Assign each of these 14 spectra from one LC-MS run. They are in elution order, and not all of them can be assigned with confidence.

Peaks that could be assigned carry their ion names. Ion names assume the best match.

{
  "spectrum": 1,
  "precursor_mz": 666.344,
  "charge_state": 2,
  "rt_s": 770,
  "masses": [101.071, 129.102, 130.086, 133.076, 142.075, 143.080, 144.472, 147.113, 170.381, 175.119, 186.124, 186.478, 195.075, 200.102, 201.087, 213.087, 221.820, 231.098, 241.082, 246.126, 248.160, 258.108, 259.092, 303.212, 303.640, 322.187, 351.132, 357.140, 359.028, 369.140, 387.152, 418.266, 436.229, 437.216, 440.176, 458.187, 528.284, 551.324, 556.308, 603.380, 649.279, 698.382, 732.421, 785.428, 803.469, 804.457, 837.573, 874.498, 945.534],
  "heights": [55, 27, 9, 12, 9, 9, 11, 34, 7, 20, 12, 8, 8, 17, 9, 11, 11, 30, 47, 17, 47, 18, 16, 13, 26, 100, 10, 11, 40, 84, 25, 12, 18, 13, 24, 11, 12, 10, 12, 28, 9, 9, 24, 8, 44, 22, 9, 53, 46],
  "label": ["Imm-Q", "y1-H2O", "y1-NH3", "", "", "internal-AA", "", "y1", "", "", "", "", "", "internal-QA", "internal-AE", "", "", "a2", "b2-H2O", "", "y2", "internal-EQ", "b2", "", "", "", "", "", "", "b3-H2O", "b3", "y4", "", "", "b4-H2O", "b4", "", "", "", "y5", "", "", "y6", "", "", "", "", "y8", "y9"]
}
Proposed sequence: EEQAAAEK[Carbamidomethyl]AVTK (confidence 0.75); or other (confidence 0.25)

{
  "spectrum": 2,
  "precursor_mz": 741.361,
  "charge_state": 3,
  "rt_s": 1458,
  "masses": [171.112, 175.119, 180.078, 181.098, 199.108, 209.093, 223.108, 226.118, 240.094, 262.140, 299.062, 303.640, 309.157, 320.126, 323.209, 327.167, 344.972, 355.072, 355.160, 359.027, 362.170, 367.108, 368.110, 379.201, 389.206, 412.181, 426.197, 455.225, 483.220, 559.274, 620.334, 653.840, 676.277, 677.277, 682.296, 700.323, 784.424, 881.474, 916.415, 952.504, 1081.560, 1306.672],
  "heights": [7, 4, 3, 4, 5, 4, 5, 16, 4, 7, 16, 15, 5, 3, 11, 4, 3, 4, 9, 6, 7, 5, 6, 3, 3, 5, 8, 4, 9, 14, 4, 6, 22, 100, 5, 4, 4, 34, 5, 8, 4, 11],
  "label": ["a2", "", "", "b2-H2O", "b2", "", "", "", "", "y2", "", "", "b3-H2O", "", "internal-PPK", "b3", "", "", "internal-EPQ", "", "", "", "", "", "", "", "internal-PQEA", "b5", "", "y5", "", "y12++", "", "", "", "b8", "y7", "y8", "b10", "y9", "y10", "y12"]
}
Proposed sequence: PTQGASSASEPQEAPPKPAEDK (confidence 0.99)
Source protein: Putative lipid scramblase CLPTM1 (CLPTM1, O96005)

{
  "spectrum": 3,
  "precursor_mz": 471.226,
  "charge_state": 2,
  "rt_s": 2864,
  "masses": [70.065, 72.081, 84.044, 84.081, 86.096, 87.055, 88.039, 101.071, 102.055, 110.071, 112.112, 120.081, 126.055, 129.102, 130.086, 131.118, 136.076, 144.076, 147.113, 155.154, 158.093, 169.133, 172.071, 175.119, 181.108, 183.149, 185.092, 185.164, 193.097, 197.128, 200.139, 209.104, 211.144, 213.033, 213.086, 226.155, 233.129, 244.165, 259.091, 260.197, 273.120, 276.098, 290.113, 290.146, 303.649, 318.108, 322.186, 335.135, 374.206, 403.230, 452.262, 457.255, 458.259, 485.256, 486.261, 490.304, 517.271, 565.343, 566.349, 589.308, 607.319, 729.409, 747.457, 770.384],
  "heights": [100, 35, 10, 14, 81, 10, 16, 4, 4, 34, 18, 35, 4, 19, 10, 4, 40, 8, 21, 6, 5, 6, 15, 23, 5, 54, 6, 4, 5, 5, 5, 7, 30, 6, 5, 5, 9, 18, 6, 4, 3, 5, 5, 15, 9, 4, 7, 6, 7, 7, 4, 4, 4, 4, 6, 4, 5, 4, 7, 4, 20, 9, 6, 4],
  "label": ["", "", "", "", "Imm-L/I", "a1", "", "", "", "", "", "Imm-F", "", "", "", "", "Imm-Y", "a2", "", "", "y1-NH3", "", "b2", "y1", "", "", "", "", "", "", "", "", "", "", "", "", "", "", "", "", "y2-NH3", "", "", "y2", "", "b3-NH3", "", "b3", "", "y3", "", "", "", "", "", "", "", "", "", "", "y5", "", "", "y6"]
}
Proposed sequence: NGYGFIN[Deamidated]R (confidence 0.75); or other (confidence 0.25)

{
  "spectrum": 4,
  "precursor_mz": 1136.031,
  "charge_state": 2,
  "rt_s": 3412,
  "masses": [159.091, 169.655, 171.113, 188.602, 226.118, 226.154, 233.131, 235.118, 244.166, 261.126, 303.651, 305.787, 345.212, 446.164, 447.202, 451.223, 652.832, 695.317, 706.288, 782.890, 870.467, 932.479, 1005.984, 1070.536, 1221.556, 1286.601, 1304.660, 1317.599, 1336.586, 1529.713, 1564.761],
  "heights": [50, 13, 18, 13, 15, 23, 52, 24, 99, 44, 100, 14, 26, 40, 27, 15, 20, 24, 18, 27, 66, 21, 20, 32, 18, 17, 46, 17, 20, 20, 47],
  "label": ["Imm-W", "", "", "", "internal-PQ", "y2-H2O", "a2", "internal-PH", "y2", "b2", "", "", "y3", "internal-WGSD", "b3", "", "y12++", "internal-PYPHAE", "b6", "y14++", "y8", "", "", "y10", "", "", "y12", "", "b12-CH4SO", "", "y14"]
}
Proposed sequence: M[Oxidation]LWGSDPYPHAEPQQATTPK picked at isotope +1 (confidence 0.90)
Source protein: Protein PRRC2C (PRRC2C, Q9Y520)

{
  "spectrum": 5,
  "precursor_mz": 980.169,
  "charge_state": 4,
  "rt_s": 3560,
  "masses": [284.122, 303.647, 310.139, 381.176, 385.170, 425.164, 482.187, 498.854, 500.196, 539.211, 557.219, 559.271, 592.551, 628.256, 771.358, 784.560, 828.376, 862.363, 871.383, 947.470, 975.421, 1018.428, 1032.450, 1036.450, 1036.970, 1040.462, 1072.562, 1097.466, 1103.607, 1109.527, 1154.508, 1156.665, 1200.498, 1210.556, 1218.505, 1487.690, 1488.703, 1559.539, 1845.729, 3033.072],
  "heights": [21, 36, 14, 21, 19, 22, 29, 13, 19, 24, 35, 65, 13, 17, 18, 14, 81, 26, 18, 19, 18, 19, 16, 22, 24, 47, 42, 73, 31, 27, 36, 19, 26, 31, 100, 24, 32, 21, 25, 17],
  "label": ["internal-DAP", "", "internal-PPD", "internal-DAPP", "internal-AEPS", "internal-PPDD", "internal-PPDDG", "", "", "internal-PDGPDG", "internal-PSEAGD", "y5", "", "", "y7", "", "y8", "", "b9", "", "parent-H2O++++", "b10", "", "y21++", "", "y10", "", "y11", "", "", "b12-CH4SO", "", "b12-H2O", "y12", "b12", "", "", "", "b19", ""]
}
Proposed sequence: EELRGGGGDM[Oxidation]AEPSEAGDAPPDDGPPGELGPDGPDGPEEK picked at isotope +1 (confidence 0.90)
Source protein: U1 small nuclear ribonucleoprotein 70 kDa (SNRNP70, P08621)

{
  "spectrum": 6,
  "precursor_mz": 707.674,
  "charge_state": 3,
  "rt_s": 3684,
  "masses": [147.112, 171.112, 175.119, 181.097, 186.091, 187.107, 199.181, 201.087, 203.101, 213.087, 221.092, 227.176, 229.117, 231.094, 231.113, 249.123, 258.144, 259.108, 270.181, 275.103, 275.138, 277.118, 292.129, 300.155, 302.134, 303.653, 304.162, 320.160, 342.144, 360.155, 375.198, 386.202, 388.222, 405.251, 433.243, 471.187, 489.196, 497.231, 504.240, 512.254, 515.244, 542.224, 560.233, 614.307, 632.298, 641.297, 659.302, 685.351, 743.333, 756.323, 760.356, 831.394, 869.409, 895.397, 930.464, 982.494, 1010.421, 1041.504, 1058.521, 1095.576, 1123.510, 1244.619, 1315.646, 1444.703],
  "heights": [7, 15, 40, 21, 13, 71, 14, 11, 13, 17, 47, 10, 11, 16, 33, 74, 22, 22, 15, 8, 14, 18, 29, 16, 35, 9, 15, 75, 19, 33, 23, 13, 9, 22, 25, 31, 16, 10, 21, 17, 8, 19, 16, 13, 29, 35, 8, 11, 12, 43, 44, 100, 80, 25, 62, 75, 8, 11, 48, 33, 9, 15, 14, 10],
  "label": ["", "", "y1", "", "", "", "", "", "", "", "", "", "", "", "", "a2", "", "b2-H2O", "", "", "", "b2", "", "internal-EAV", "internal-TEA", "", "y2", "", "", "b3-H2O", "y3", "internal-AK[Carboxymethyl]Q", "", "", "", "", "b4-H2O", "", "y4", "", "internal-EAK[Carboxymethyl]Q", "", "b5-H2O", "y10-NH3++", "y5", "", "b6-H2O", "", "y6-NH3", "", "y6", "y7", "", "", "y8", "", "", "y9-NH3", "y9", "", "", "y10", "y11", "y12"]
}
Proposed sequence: EFTEAVEAK[Carboxymethyl]QVAQQEAER (confidence 0.75); or other (confidence 0.25)

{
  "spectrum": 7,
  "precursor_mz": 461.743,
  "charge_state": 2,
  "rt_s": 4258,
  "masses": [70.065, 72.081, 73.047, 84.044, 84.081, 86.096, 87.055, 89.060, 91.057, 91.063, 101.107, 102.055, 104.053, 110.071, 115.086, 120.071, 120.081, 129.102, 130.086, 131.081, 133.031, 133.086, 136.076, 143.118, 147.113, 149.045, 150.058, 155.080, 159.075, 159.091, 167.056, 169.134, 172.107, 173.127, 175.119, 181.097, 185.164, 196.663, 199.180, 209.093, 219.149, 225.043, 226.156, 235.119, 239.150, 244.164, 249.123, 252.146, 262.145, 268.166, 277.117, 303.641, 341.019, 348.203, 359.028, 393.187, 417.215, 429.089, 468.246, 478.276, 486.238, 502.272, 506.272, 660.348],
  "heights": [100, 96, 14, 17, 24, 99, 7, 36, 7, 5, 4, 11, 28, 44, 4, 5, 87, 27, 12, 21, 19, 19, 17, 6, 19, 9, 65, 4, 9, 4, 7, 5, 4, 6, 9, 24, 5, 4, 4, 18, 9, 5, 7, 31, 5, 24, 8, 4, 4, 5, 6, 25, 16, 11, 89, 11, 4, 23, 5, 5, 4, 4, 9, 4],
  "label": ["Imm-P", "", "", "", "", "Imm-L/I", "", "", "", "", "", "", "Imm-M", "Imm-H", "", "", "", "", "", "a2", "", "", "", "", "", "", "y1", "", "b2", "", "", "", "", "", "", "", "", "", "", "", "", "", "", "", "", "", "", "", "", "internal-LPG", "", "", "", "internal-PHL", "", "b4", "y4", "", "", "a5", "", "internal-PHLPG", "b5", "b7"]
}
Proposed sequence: SAPHLPGLM (confidence 0.50); or other (confidence 0.50)

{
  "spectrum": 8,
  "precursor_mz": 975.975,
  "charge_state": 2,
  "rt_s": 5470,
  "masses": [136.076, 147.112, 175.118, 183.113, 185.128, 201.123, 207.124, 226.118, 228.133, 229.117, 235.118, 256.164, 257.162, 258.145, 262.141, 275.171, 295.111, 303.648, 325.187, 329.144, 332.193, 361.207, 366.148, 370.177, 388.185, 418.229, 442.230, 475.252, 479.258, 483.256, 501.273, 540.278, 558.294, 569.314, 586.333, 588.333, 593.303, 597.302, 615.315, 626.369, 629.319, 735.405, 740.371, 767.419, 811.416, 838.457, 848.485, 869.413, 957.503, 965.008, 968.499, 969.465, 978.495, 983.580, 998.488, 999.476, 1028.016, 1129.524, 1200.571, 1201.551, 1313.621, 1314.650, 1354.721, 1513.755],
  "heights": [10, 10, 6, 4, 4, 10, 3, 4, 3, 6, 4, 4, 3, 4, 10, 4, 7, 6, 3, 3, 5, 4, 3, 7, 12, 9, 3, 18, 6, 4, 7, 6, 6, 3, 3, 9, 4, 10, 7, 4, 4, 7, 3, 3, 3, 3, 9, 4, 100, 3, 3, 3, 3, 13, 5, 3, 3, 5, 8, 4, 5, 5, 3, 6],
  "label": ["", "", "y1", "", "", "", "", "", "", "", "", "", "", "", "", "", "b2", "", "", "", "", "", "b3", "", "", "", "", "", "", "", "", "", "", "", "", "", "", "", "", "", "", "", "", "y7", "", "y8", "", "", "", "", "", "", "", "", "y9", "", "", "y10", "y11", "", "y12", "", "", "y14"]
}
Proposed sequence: M[Oxidation]FAASLLAMC[Carbamidomethyl]AGAEVVHR picked at isotope +1 (confidence 0.90)
Source protein: Ubiquinol-cytochrome c reductase complex assembly factor 6 (UQCC6, Q69YU5)

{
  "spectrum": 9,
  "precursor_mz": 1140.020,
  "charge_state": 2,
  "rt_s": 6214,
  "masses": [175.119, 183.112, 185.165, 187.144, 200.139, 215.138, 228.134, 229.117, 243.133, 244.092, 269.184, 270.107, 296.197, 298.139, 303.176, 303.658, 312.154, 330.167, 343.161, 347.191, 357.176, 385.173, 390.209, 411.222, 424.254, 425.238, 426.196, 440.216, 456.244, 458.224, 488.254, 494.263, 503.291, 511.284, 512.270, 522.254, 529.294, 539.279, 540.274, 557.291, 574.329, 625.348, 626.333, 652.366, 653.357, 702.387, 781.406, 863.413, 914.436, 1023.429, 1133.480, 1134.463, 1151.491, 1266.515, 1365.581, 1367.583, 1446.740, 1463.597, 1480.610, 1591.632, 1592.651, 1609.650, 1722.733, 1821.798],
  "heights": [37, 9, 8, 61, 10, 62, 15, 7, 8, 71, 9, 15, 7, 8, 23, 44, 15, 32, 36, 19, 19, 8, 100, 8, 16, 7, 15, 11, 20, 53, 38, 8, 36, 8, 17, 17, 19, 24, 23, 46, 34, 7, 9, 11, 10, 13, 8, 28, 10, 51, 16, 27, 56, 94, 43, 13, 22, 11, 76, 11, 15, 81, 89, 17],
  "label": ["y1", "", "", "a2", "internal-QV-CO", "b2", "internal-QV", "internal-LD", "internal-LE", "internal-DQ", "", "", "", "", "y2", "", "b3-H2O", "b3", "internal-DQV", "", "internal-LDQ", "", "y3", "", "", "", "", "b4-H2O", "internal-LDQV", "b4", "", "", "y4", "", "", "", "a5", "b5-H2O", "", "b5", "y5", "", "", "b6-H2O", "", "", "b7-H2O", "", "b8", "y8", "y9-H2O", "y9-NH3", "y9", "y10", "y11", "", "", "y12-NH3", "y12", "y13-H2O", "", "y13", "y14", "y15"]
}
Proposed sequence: TLDQVLEDVDQC[Carbamidomethyl]C[Carbamidomethyl]Q[Deamidated]ALSQR (confidence 0.98)
Source protein: Metaxin-2 (MTX2, O75431)

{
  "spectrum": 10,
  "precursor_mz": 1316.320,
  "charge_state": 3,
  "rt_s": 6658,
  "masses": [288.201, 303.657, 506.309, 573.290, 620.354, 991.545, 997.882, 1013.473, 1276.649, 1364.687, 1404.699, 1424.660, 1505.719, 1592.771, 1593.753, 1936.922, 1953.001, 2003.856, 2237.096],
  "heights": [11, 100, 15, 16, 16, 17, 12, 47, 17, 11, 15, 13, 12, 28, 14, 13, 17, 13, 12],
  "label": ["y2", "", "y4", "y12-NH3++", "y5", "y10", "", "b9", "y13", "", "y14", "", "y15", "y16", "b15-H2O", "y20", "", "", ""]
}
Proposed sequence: M[Oxidation]HISQSIEAPLTATDTAILSGSLSTQNGNGGGSINFALR picked at isotope +1 (confidence 0.85); or other (confidence 0.15)
Source protein: DnaJ homolog subfamily C member 11 (DNAJC11, Q9NVH1)

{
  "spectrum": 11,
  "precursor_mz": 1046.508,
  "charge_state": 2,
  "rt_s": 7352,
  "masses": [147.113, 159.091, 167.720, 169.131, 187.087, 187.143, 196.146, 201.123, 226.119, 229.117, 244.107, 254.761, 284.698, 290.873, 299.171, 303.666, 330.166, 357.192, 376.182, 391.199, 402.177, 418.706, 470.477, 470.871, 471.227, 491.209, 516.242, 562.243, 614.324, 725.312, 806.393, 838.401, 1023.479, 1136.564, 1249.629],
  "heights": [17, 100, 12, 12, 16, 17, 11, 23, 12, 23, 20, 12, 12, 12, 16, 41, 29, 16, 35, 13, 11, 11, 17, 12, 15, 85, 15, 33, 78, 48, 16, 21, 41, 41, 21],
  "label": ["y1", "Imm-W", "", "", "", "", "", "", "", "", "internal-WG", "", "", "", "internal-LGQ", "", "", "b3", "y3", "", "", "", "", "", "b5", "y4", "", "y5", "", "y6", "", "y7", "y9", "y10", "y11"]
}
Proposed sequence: GLWGGEGWILGQIYAN[Deamidated]NDK (confidence 0.95)
Source protein: Large ribosomal subunit protein bL28m (MRPL28, Q13084)

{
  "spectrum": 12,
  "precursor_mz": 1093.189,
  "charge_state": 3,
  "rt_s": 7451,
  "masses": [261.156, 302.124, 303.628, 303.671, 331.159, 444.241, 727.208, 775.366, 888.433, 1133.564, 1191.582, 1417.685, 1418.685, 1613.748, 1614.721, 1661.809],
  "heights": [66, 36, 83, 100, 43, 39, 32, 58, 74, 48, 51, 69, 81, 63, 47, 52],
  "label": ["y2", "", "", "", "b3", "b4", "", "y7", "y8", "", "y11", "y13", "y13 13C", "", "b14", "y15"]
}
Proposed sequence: TTQLIEM[Oxidation]LHADMN[Deamidated]VPFPEGFVIANDVDNK picked at isotope +2 (confidence 0.40); or TTQLIEMLHADM[Oxidation]NVPFPEGFVIANDVDNK picked at isotope +3 (confidence 0.30); or TTQLIEM[Oxidation]LHADMNVPFPEGFVIANDVDNK picked at isotope +3 (confidence 0.15)
Source protein: RNA cytosine C(5)-methyltransferase NSUN2 (NSUN2, Q08J23)

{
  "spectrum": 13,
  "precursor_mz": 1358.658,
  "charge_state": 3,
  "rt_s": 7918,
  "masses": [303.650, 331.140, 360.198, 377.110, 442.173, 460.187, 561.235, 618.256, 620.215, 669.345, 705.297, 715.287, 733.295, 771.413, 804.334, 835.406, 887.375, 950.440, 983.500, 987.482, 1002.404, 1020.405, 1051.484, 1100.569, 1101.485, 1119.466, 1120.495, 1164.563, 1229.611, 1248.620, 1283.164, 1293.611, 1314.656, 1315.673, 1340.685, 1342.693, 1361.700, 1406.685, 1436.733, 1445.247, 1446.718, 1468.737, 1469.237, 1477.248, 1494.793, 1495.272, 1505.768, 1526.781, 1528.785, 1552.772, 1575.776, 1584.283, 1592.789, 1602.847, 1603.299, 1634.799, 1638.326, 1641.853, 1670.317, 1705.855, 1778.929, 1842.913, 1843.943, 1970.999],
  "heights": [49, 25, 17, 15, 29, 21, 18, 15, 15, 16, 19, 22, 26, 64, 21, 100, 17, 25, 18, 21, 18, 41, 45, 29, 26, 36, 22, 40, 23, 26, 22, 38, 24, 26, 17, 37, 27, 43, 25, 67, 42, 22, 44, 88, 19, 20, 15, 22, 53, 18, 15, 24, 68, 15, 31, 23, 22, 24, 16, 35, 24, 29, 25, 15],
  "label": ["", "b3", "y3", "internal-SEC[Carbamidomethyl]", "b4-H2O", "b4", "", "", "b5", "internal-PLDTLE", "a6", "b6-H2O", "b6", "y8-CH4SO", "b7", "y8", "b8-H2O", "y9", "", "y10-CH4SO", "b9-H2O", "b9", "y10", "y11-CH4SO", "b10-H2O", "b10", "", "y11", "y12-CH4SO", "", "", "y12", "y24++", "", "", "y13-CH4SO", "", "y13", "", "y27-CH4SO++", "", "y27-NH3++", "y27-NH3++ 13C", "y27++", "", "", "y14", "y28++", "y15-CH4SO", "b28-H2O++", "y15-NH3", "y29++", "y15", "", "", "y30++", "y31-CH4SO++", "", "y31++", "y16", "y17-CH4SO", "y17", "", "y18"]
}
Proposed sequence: WGSEC[Carbamidomethyl]LATDVPLDTLESNLQHLSVLELTDSGALM[Oxidation]ANR picked at isotope +2 (confidence 0.99)
Source protein: Nuclear pore complex protein Nup160 (NUP160, Q12769)

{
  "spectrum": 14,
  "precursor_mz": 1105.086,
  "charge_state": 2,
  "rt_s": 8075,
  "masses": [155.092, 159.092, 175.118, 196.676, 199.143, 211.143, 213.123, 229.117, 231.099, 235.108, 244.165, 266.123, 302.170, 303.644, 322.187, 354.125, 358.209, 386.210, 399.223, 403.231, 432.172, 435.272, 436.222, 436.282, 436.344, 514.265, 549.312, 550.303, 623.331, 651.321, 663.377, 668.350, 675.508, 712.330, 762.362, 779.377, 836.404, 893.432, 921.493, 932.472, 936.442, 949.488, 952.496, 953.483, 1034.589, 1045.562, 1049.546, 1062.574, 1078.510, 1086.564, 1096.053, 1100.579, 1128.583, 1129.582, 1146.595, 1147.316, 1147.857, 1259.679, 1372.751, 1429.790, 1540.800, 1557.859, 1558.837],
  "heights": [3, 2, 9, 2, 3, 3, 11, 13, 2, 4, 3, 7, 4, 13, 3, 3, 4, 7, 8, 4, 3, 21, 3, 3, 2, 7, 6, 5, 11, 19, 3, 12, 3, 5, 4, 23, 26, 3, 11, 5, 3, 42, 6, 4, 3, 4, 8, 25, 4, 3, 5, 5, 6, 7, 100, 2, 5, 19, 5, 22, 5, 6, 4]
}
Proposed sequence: unidentified

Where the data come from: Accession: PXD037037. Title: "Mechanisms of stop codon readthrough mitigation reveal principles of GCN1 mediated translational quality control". The study covers Caenorhabditis elegans and Homo sapiens. The protease used was trypsin. The peptide ions were fragmented by HCD; the mass spectrometer was Q Exactive HF.